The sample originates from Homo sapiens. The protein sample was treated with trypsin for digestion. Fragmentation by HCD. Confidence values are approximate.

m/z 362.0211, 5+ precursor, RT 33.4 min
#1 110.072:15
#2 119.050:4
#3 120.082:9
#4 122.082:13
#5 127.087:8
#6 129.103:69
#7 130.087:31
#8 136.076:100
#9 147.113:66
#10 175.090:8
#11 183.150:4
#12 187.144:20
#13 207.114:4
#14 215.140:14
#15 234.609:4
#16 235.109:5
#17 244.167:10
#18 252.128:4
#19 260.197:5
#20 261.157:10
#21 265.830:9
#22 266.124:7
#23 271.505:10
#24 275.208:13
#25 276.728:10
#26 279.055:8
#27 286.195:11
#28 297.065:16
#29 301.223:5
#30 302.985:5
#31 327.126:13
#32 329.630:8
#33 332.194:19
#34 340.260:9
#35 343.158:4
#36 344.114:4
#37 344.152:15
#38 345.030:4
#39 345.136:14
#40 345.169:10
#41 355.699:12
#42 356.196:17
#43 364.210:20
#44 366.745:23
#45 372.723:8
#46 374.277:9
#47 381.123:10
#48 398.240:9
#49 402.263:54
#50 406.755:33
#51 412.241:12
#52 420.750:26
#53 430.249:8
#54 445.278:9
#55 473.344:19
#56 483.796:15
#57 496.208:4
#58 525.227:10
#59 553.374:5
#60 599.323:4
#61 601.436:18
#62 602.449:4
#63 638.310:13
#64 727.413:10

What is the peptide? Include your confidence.
LKKNDQIYAMKVVKK
Probability: 99%

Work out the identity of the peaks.
y1 +K = 147.113; y2 +K = 275.208; y3 +V = 374.277; y4 +V = 473.344; y5 +K = 601.436; y5++ = 301.223; y6++ +M = 366.745; y7++ +A = 402.263; y8++ +Y = 483.796; b6 = 727.413; b6++ = 364.210; b7++ +I = 420.750; y1-H2O = 129.103; y1-NH3 = 130.087; b6-NH3++ = 355.699; b7-NH3++ = 412.241; internal YA-CO = 207.114; internal YA = 235.109; internal AMKV = 430.249; imm. Y = 136.076

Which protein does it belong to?
Protein kinase C zeta type (PRKCZ, Q05513), residues 271 to 285.

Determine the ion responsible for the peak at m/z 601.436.
m/z 601.436 is assigned as y5, that is, the last 5 residues (KVVKK), charge 1+.

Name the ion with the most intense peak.
m/z 136.076 represents imm. Y, namely the immonium ion of tyrosine.